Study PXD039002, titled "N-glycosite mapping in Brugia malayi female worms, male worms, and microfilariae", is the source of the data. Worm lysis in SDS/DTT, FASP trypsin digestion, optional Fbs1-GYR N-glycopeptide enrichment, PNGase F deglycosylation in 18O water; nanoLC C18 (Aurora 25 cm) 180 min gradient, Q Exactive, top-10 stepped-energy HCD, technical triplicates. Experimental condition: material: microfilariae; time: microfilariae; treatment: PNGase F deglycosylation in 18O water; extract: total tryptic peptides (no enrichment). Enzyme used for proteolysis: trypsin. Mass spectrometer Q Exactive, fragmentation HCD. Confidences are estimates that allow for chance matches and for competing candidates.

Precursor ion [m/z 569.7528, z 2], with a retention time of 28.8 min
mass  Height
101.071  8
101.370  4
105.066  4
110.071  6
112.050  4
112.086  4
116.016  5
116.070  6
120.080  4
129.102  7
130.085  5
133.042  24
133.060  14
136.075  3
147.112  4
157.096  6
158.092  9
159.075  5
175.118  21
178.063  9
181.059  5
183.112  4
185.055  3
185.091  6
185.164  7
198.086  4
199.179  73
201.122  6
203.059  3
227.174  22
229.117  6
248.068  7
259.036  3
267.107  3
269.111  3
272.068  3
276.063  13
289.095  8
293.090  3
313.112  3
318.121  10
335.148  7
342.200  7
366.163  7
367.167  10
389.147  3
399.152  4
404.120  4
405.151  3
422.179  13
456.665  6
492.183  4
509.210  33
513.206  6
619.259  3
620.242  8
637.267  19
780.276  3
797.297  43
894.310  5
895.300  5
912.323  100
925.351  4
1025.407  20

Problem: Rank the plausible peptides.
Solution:
  ILDC[Carbamidomethyl]QSSC[Carbamidomethyl]R (prob. 99%)

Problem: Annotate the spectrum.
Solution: 175.118 (y1), 335.148 (y2), 422.179 (y3), 509.210 (y4), 637.267 (y5), 797.297 (y6), 399.152 (y6^2), 912.323 (y7), 456.665 (y7^2), 1025.407 (y8), 513.206 (y8^2), 227.174 (b2), 342.200 (b3), 158.092 (y1-NH3), 318.121 (y2-NH3), 405.151 (y3-NH3), 492.183 (y4-NH3), 619.259 (y5-H2O), 620.242 (y5-NH3), 780.276 (y6-NH3), 894.310 (y7-H2O), 895.300 (y7-NH3), 199.179 (a2), 201.122 (internal LD-CO), 229.117 (internal LD), 248.068 (internal SC[Carbamidomethyl]), 276.063 (internal DC[Carbamidomethyl]), 289.095 (internal C[Carbamidomethyl]Q), 389.147 (internal LDC[Carbamidomethyl]), 404.120 (internal DC[Carbamidomethyl]Q), 101.071 (imm(Q)), 112.086 (imm(R-NH3)), 133.042 (imm(C(cam)))

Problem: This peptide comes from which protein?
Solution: Protein disulfide-isomerase A6 homolog (bma-pdi-6, A0A0H5S7C9), residues 298 to 306.